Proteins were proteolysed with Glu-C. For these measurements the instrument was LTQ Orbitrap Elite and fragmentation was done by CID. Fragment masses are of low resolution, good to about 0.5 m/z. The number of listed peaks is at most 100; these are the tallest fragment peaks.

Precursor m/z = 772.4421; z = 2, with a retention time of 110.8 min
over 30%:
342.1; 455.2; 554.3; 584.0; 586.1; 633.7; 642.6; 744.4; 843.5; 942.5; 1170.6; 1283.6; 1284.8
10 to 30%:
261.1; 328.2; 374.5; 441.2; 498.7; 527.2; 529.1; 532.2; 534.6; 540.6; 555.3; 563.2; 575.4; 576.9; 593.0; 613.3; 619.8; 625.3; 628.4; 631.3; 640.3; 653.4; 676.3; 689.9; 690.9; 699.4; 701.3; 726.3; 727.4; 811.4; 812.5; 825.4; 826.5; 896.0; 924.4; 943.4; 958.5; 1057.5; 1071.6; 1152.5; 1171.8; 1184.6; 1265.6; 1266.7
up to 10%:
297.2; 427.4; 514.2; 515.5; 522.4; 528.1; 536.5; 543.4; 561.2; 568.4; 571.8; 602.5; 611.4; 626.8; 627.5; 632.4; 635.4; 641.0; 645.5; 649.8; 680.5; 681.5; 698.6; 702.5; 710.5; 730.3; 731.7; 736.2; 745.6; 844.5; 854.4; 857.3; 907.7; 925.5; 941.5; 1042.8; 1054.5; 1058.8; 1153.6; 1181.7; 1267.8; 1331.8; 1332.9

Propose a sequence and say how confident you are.
1) VIKNMGTVVDLLIE (prob. 99%)

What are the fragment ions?
- 1283.6: b_12
- 942.5: b_9
- 1284.8: b_12 13C
- 843.5: b_8
- 1170.6: b_11
- 455.2: b_4
- 586.1: b_5
- 642.6: b_12^2+
- 744.4: b_7
- 943.4: b_9 13C
- 1057.5: b_10
- 261.1: y_2
- 1266.7: b_12-NH3
- 1071.6: y_10-H2O
- 726.3: b_7-H2O
- 825.4: b_8-H2O
- 625.3: b_6-H2O
- 924.4: b_9-H2O
- 958.5: y_9
- 701.3: y_6
- 1265.6: b_12-H2O
- 844.5: b_8 13C
- 925.5: b_9-H2O 13C
- 1331.8: y_12
- 427.4: a_4
- 1332.9: y_12 13C
- 1267.8: b_12-NH3 13C
- 702.5: y_6 13C
- 745.6: b_7 13C

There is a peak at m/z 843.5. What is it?
The signal at m/z 843.5 corresponds to b_8, namely the first 8 residues (VIKNMGTV), charge 1+.

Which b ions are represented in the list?
b4, b5, b7, b8, b9, b10, b11 and b12.

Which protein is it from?
Probable 26S proteasome regulatory subunit rpn6 (rpn6, Q9P7S2), residues 401 to 414.

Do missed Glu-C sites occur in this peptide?
No missed cleavages.